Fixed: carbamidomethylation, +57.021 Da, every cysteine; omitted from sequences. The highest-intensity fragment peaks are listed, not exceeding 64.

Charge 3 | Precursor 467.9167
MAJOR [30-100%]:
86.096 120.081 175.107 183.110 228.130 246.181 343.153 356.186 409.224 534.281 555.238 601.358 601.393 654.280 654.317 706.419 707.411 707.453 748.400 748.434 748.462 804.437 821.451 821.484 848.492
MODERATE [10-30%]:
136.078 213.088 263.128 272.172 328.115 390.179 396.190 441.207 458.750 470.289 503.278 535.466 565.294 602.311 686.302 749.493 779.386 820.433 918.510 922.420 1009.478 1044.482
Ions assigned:
  86.096 L/I immonium
  120.081 F immonium
  228.130 b2
  246.181 y2
  328.115 DPD internal
  390.179 FNQ internal
  470.289 y4-NH3
  555.238 b5
  601.358 y5
  654.317 b6
  748.434 y6
Interpretation: NLDPDVFNQIVK
Chance of being right: 90%
PTMs: none
Formula: C63H100N16O20
Calculated mass: 1400.7300 Da
Precursor error: -1.2 ppm
Intensity explained: 34%
Organism: Homo sapiens

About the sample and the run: The sample under study is from Homo sapiens. iPSC (585A1) protein digest analysed without prefractionation on a 2-m monolithic silica C18 capillary column, TripleTOF 5600; searched with ProteinPilot, X!Tandem and Comet against UniProt/Swiss-Prot human, 1% FDR. Sample conditions: strain: 585A1 induced pluripotent stem cell line; material: cells. The proteins had been digested by trypsin. Instrument for these spectra: TripleTOF 5600.